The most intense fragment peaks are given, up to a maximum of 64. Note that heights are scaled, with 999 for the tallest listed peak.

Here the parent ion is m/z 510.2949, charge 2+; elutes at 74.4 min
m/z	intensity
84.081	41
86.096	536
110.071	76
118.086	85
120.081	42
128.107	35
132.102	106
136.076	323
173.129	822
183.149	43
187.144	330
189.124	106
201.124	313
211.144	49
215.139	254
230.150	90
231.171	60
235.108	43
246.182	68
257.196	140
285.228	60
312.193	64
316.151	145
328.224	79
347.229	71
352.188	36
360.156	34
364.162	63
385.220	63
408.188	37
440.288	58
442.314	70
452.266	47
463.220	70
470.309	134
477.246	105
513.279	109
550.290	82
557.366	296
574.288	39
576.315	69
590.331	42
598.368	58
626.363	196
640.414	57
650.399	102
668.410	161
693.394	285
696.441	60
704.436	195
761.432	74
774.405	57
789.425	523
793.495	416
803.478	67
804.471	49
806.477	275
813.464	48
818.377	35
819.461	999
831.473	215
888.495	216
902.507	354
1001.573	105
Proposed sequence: SIDFPLTKV
Confidence: high, 99%
Mods: none | Formula: C48H78N10O14 | Monoisotopic mass: 1018.5699 Da | Precursor mass error: +5.2 ppm | Explained intensity: 51% | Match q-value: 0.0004
Interpreted peaks: imm. K-NH3 (84.081); imm. L/I (86.096); y(1) (118.086); imm. F (120.081); a(2) (173.129); int. PL-CO (183.149); int. LT-CO (187.144); b(2) (201.124); int. PL (211.144); int. LT (215.139); int. TK (230.150); y(2) (246.182); int. PLT (312.193); b(3) (316.151); y(3) (347.229); int. DFP (360.156); int. PLTK (440.288); b(4) (463.220); y(5) (557.366); y(6) (704.436); b(7) (774.405); y(7) (819.461); b(8) (902.507)

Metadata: Sample source (organism): Homo sapiens. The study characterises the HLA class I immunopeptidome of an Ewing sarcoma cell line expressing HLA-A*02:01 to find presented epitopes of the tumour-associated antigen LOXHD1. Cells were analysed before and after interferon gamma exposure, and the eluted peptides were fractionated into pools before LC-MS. Sample details: run type: fraction series; strain: SK-N-MC expressing HLA-A*02:01; material: cells; health: Ewing sarcoma; treatment: untreated; extract: HLA class I peptides (bb7.2 immunoprecipitation); fraction: 6. Keep in mind that nobody digested this sample with a protease before measuring it. Instrument used: Orbitrap Fusion.